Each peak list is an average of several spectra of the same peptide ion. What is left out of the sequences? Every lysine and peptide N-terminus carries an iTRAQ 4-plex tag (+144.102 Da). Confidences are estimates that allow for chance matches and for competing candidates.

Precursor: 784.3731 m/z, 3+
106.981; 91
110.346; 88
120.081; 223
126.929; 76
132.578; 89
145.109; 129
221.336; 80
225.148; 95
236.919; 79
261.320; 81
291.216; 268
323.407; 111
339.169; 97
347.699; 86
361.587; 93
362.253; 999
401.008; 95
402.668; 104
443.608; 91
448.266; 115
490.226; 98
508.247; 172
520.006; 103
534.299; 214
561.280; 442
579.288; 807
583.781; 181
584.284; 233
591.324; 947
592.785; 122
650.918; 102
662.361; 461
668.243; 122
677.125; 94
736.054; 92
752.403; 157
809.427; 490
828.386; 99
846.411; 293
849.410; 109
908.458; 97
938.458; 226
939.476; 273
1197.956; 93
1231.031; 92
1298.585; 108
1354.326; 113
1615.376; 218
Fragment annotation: y1 +K at 291.216, y2 +A at 362.253, y4 +GD at 534.299, y5 +G at 591.324, y6 +A at 662.361, y7 +F at 809.427, y8 +E at 938.458, b3 +EFS at 508.247, b4 +A at 579.288, b4-H2O at 561.280, b7-H3PO4 at 846.411, Imm-F at 120.081, whole tag at 145.109
Match: EFSAPST[Phospho]PTGTLEFAGGDAK [about even]; alternatively EFSAPS[Phospho]TPTGTLEFAGGDAK [about even]

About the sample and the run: Derived from Mus musculus. Peptides were fragmented with HCD.